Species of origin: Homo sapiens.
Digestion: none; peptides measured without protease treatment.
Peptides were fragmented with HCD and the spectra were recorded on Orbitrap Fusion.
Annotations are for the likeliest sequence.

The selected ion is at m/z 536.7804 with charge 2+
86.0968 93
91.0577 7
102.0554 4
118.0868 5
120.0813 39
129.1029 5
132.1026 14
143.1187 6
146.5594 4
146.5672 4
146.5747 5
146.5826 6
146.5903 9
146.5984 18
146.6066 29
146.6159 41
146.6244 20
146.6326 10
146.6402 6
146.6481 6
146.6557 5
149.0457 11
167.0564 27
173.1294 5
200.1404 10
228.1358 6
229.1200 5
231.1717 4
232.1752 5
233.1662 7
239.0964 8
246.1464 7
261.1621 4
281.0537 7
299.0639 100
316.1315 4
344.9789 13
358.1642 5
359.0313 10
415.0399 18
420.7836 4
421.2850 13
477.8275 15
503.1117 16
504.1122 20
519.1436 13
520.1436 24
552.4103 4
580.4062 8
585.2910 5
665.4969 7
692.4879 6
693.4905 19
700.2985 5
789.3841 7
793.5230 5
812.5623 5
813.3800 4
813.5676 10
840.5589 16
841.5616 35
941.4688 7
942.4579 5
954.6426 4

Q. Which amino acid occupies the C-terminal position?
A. Leucine or isoleucine, L/I.

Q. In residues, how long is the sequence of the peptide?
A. 9 residues.

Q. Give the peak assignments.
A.
m/z 132.1026: y1
m/z 246.1464: y2
m/z 228.1358: b2
m/z 585.2910: b5
m/z 941.4688: b8
m/z 229.1200: y2-NH3
m/z 358.1642: y3-NH3
m/z 200.1404: a2
m/z 86.0968: imm. L/I
m/z 102.0554: imm. E

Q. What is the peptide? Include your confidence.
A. NLLDEIENI
Est. probability: 0.85

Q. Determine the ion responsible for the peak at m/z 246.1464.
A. m/z 246.1464 corresponds to y2, i.e. the last 2 residues (NI), charge 1+.

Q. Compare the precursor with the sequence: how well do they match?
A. The calculated m/z is 536.7797, so the error is +1.3 ppm.